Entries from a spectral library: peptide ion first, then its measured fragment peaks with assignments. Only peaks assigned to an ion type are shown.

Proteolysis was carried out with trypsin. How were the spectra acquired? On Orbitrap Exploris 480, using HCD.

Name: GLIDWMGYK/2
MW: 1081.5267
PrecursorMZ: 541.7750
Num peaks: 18
104.05 7 immonium M
129.10 11 y1-H2O
130.09 7 y1-NH3
136.08 100 immonium Y
143.12 89 a2
147.11 11 y1
159.09 8 immonium W
171.11 33 b2
201.12 7 internal ID-CO
229.12 6 internal ID
302.11 10 internal DW
310.18 10 y2
367.20 25 y3
490.18 8 internal DWMG
498.24 21 y4
684.31 33 y5
799.35 91 y6
912.44 57 y7
P(correct): 0.99

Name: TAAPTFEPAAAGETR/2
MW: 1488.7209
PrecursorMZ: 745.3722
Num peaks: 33
120.08 3 immonium F
145.10 6 a2
169.10 3 internal AP
171.11 6 internal PT-CO
173.09 20 b2
175.12 5 y1
181.10 5 internal PT-H2O
199.11 16 internal PT
221.13 2 internal TF-CO
244.13 10 b3
249.12 3 internal TF
270.15 2 internal APT
276.17 4 y2
328.17 5 internal PTF-H2O
346.18 5 internal PTF
386.70 6 y8++
462.23 4 y4
475.22 22 internal PTFE
533.27 5 y5
566.28 2 y11-H2O++
571.29 2 b6-H2O
604.31 4 y6
614.81 4 y12-H2O++
623.81 44 y12++
659.33 9 y13++
675.34 4 y7
772.40 100 y8
901.44 29 y9
1048.51 26 y10
1149.56 17 y11
1229.60 2 y12-NH3
1246.61 26 y12
1317.65 4 y13
P(correct): 0.99

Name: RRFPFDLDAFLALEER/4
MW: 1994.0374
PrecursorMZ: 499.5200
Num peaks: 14
120.08 43 immonium F
175.12 13 y1
304.16 21 y2
410.22 51 b6++
433.21 26 y3
524.27 85 b8++
546.29 50 y4
559.79 75 b9++
617.33 68 y5
633.33 100 b10++
689.87 21 b11++
690.37 24 b11++ isotope
725.38 12 b12++
730.42 21 y6
P(correct): 0.99